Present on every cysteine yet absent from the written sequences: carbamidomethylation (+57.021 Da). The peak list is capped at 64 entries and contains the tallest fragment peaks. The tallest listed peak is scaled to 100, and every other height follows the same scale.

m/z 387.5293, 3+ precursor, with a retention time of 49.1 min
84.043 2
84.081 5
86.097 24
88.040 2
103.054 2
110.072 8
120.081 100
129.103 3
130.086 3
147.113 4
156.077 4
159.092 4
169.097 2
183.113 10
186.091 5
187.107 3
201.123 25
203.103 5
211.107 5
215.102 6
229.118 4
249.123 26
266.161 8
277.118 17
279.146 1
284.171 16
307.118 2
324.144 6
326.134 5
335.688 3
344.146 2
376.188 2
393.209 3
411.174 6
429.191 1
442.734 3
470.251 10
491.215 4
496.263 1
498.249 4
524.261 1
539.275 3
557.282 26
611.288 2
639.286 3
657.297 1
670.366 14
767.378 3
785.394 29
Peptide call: FEVDLSWHK - near certain
Modified residues: none
Chemical formula: C55H77N13O15
Calculated mass: 1159.5662 Da
Precursor error: -0.1 ppm
Source protein: Uricase (SMACR_02127, A0A8S8ZWE1)
Location: 271-279
Precursor neutral mass: 1159.566 Da
Explained peaks: {"84.043": "E-H2O immonium", "84.081": "K-NH3 immonium", "86.097": "L/I immonium", "88.040": "D immonium", "110.072": "H immonium", "120.081": "F immonium", "129.103": "y1-H2O", "130.086": "y1-NH3", "147.113": "y1", "159.092": "W immonium", "183.113": "internal LS-H2O", "187.107": "internal VD-CO", "201.123": "internal LS", "211.107": "internal EV-H2O", "215.102": "internal VD", "229.118": "internal EV", "249.123": "a2", "266.161": "y2-H2O", "277.118": "b2", "279.146": "y4++", "284.171": "y2", "324.144": "internal WH", "326.134": "internal EVD-H2O", "335.688": "y5++", "344.146": "internal EVD", "376.188": "b3", "442.734": "y7++", "470.251": "y3", "491.215": "b4", "498.249": "y8-H2O++", "524.261": "internal LSWH", "539.275": "y4-H2O", "557.282": "y4", "670.366": "y5", "767.378": "y6-H2O", "785.394": "y6"}

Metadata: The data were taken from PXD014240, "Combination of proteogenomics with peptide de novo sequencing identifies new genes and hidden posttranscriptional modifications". In terms of species, the sample is from Sordaria macrospora. Proteins were proteolysed with trypsin.